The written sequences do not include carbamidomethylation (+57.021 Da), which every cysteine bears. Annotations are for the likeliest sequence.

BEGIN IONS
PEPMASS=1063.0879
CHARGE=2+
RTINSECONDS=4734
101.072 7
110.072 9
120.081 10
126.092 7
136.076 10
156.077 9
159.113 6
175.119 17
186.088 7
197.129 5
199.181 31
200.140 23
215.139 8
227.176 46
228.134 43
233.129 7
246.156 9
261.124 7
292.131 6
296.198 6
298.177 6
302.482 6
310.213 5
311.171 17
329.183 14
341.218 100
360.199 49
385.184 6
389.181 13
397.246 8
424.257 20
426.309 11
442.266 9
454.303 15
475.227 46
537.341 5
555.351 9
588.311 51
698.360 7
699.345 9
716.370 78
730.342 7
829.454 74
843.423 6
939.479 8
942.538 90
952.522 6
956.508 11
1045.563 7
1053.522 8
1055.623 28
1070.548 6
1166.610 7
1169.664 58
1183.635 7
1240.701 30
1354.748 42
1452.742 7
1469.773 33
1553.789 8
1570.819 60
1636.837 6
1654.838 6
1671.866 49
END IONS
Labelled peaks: y1 175.12, y2 246.16, y3 360.20, y4 475.23, y5 588.31, y6 716.37, y7 829.45, y8 942.54, y9 1055.62, y10 1169.66, y11 1240.70, y12 1354.75, y13 1469.77, y14 1570.82, y15 1671.87, b2 227.18, b3 341.22, b4 454.30, b5 555.35, b9 956.51, b10 1070.55, b11 1183.64, y6-H2O 698.36, y6-NH3 699.35, y13-NH3 1452.74, y14-NH3 1553.79, y15-NH3 1654.84, b5-H2O 537.34, b9-NH3 939.48, b10-NH3 1053.52, b11-NH3 1166.61, a2 199.18, a4 426.31, internal-NA 186.09, internal-LT-H2O 197.13, internal-LN-CO 200.14, internal-LT 215.14, internal-LN 228.13, internal-NLT-H2O 311.17, internal-NLT 329.18, internal-LNLT 442.27, Imm-Q 101.07
Assignment: ILNLTTDNANILLQIDNAR, probability 99%
Monoisotopic mass: 2124.1539 Da
Explained intensity: 87%
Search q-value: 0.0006
Protein: Keratin, type I cytoskeletal 10 (KRT10, P13645)
Residues: 210-228
Precursor neutral mass: 2124.161 Da
Peptide ends: one end was not made by the enzyme
Stretches of unproven order: none

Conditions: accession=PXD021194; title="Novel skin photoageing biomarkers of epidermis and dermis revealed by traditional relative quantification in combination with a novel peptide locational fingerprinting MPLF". The sample under study is from Homo sapiens. Sample conditions: material: skin epidermis. Protease for the digest: trypsin. Run on Q Exactive, fragmented with HCD.